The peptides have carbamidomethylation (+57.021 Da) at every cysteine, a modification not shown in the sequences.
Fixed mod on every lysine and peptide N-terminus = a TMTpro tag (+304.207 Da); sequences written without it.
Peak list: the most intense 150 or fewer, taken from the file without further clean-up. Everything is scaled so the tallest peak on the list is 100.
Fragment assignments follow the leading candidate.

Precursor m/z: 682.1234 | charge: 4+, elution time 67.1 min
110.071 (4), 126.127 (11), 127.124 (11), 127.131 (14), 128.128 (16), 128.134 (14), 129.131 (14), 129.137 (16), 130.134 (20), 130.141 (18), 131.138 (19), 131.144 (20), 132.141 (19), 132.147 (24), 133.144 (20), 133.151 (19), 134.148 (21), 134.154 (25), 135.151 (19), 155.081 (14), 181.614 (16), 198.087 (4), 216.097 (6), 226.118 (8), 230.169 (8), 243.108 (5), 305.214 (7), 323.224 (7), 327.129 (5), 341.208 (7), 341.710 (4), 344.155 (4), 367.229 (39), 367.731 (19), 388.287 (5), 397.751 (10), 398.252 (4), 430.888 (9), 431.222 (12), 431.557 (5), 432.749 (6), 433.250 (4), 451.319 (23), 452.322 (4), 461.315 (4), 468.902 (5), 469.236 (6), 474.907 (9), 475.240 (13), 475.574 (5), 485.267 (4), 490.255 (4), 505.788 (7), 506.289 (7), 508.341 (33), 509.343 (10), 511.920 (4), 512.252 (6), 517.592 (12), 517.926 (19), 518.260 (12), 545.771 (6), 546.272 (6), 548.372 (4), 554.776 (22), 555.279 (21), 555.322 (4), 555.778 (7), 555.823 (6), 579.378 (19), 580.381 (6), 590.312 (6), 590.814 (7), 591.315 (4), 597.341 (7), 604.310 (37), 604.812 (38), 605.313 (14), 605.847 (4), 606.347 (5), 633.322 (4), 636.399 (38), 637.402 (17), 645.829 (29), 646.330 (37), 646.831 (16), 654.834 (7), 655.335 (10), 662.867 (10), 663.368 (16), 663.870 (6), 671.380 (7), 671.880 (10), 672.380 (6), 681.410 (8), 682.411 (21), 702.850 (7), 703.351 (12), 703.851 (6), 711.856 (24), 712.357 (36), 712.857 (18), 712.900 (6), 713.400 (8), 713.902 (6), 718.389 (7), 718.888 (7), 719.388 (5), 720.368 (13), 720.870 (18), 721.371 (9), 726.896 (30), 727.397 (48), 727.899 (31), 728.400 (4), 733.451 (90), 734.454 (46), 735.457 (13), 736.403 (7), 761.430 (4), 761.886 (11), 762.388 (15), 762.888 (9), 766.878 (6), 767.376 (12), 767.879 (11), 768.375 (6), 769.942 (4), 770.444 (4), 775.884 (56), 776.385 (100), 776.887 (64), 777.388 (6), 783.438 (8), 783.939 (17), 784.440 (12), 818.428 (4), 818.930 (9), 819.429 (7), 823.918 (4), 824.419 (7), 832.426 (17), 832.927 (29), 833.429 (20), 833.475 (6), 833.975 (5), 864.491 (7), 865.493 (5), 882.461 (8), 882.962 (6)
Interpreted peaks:
mz,ion
451.32,y1 +K
508.34,y2 +G
579.38,y3 +A
636.40,y4 +G
733.45,y5 +P
367.23,y5++
864.49,y6 +M
432.75,y6++
461.32,b1 +R
490.26,b5++
554.78,b6++ +E
604.31,b7++ +V
654.83,b8++ +T
711.86,b9++ +N
474.91,b9+++
775.88,b10++ +Q
517.59,b10+++
832.43,b11++ +L
341.21,b3-H3PO4++
397.75,b4-H3PO4++
505.79,b6-H3PO4++
545.77,b6-H2O++
555.32,b7-H3PO4++
605.85,b8-H3PO4++
645.83,b8-H2O++
662.87,b9-H3PO4++
702.85,b9-H2O++
726.90,b10-H3PO4++
766.88,b10-H2O++
767.38,b10-NH3++
783.44,b11-H3PO4++
823.92,b11-NH3++
155.08,internal-PG
198.09,internal-TN-H2O
216.10,internal-TN
226.12,internal-PGA
243.11,internal-NQ
344.16,internal-TNQ
110.07,imm H
305.21,cleaved tag
126.13,tag reporter
127.12,tag reporter
127.13,tag reporter
128.13,tag reporter
128.13,tag reporter
129.13,tag reporter
129.14,tag reporter
130.13,tag reporter
130.14,tag reporter
131.14,tag reporter
131.14,tag reporter
132.14,tag reporter
132.15,tag reporter
133.14,tag reporter
133.15,tag reporter
134.15,tag reporter
134.15,tag reporter
135.15,tag reporter
341.71,b3-H3PO4++ 13C
367.73,y5++ 13C
398.25,b4-H3PO4++ 13C
433.25,y6++ 13C
452.32,y1 13C
475.24,b9+++ 13C
475.57,b9+++ 13C2
506.29,b6-H3PO4++ 13C
509.34,y2 13C
517.93,b10+++ 13C
518.26,b10+++ 13C2
546.27,b6-H2O++ 13C
555.28,b6++ 13C
555.78,b6++ 13C2
580.38,y3 13C
604.81,b7++ 13C
605.31,b7++ 13C2
606.35,b8-H3PO4++ 13C
637.40,y4 13C
646.33,b8-H2O++ 13C
646.83,b8-H2O++ 13C2
655.34,b8++ 13C
703.35,b9-H2O++ 13C
703.85,b9-H2O++ 13C2
712.36,b9++ 13C
712.86,b9++ 13C2
727.40,b10-H3PO4++ 13C
727.90,b10-H3PO4++ 13C2
728.40,b10-H3PO4++ 13C3
734.45,y5 13C
735.46,y5 13C2
767.88,b10-NH3++ 13C
768.38,b10-NH3++ 13C2
776.39,b10++ 13C
776.89,b10++ 13C2
777.39,b10++ 13C3
824.42,b11-NH3++ 13C
832.93,b11++ 13C
833.43,b11++ 13C2
865.49,y6 13C
Top candidate: RHT(ph)LSEVTNQLVVMPGAGK (98%)
Theoretical neutral mass: 2724.4643 Da; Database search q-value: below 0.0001; Residues whose order the peaks leave open: H2-S5

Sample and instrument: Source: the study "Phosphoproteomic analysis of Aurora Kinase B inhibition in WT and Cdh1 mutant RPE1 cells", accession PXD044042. Taxon: Homo sapiens. Recorded for this sample: strain: RPE1; material: cells; tmt mix: wild type and Cdh1 mutant, barasertib and untreated. Digestion of the proteins employed trypsin. Fragment spectra were generated by HCD and measured on Orbitrap Eclipse.